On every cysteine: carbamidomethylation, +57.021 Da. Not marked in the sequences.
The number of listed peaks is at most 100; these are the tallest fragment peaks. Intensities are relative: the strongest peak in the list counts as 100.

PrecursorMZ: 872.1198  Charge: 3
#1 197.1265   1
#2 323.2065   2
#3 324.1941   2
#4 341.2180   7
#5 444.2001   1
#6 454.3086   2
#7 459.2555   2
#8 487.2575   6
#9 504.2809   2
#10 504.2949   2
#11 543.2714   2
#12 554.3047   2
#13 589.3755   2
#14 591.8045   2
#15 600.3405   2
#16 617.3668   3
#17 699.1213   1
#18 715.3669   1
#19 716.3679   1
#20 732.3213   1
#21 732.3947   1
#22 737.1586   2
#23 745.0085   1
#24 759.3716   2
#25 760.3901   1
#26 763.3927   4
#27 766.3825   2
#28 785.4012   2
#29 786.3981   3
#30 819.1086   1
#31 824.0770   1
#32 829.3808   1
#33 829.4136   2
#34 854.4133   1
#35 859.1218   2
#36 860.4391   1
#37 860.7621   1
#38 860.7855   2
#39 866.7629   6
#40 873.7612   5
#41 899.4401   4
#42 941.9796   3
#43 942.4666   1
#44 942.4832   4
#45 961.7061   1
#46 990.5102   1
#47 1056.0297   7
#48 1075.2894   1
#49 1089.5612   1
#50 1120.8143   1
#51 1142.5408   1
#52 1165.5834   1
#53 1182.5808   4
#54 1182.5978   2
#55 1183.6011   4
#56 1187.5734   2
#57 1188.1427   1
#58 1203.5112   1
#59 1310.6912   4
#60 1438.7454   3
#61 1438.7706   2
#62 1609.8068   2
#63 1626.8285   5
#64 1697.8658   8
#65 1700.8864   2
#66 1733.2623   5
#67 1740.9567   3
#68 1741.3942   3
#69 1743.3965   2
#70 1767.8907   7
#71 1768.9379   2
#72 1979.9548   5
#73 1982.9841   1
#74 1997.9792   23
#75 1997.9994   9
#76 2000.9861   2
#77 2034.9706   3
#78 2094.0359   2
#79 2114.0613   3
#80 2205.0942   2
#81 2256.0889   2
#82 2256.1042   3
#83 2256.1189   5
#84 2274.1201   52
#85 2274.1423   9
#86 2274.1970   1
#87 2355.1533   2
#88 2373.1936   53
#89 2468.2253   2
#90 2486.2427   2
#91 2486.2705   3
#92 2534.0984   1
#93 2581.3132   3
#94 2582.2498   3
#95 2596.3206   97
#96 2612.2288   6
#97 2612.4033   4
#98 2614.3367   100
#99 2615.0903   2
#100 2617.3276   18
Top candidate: QLVYLDNAATSQKPNSVLEVCHK [99%]
Formula: C113H184N32O37S; Monoisotopic mass: 2613.3221 Da; Mass error: +5.9 ppm; Explained intensity: 55%; Cleavages seen: 16 of 22; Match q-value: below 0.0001; Precursor neutral mass: 2613.338 Da
Interpreted peaks:
  2614.34 parent+
  2373.19 y21+
  2274.12 y20+
  1997.98 y18+
  1697.87 y15+
  1056.03 y19++
  341.22 b3+
  487.26 b4-NH3+
  1626.83 y14+
  1979.95 y18-H2O+
  1310.69 y11+
  763.39 y13++
  942.48 y17++ iso1
  1438.75 y12+
  2486.27 y22+
  941.98 y17++
  617.37 b5+
  2256.10 y20-H2O+
  600.34 b5-NH3+
  591.80 y10++
  2094.04 y19-NH3+
  324.19 b3-NH3+
  543.27 y4+
  504.28 b4+
  785.40 y6+
  589.38 a5+
  2468.23 b22+
  829.41 b7-NH3+
  1182.60 y10+
  2355.15 y21-H2O+
  323.21 b3-H2O+
  1609.81 y14-NH3+
  1089.56 b10+
  732.39 b6+
  444.20 y3+
  715.37 b6-NH3+

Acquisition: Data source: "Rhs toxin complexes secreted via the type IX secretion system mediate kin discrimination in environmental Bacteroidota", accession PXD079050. The biological material was derived from Chryseobacterium nematophagum. Experimental condition: material: culture supernatant (secreted proteins); time: overnight culture; extract: TCA precipitation. Enzyme used for proteolysis: trypsin. The instrument in this experiment was timsTOF HT.